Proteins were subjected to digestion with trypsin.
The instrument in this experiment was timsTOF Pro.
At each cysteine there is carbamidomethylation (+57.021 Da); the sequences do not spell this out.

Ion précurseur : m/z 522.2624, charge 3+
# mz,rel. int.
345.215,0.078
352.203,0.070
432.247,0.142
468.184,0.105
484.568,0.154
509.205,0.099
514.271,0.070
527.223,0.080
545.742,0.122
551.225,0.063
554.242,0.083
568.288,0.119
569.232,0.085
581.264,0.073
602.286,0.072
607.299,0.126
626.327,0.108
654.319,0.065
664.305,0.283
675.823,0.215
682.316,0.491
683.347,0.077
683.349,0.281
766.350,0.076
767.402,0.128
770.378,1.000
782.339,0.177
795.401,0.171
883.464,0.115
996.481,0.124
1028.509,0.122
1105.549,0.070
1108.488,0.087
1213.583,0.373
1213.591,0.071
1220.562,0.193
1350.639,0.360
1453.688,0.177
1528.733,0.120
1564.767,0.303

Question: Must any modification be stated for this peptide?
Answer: No modifications to list.

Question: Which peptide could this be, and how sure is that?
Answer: ITHGESGLSGGHSTPK (confidence 0.99)

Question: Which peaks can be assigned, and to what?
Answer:
| m/z | ion |
|---|---|
| 770.38 | y8+ |
| 682.32 | b7+ |
| 1213.58 | y13+ |
| 1350.64 | y14+ |
| 1564.77 | precursor+ |
| 664.31 | b7-H2O+ |
| 675.82 | y14++ |
| 1220.56 | b13+ |
| 795.40 | b8+ |
| 484.57 | y15+++ |
| 432.25 | y4+ |
| 767.40 | a8+ |
| 607.30 | y13++ |
| 996.48 | b11+ |
| 883.46 | y9+ |
| 626.33 | y6+ |
| 345.22 | y3+ |
| 683.35 | y7+ |
| 352.20 | b3+ |
| 514.27 | y11++ |
| 654.32 | a7+ |